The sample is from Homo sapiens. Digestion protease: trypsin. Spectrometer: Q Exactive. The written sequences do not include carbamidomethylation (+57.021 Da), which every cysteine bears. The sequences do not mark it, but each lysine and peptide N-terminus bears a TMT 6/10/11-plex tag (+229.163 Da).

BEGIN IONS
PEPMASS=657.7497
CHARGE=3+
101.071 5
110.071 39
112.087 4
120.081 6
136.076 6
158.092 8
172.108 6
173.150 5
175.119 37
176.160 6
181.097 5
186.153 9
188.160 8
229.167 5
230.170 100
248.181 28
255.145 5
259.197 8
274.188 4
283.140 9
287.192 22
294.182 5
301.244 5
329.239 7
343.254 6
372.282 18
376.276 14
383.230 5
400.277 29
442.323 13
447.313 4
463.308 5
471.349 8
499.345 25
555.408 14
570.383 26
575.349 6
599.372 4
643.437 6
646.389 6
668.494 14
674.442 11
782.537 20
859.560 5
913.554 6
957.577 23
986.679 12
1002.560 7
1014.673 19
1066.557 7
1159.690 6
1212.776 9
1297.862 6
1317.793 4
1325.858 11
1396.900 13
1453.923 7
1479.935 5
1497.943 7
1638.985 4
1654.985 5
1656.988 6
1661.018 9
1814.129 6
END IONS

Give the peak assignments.
175.119 y1, 274.188 y2, 575.349 y5, 646.389 y6, 957.577 y9, 287.192 b1, 400.277 b2, 499.345 b3, 570.383 b4, 1014.673 b6, 1212.776 b8, 1325.858 b9, 1396.900 b10, 1497.943 b11, 158.092 y1-NH3, 172.108 y3-H2O++, 1479.935 b11-H2O, 259.197 a1, 372.282 a2, 471.349 a3, 986.679 a6, 1297.862 a9, 383.230 internal PTLA, 112.087 imm R-NH3, 230.170 whole tag

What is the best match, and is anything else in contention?
GLVASKPTLATLSVR, 99%

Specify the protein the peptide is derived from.
Nischarin (NISCH, Q9Y2I1), residues 234 to 248.

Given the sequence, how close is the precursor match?
The calculated m/z comes out at 657.7504, for an error of -1.1 ppm.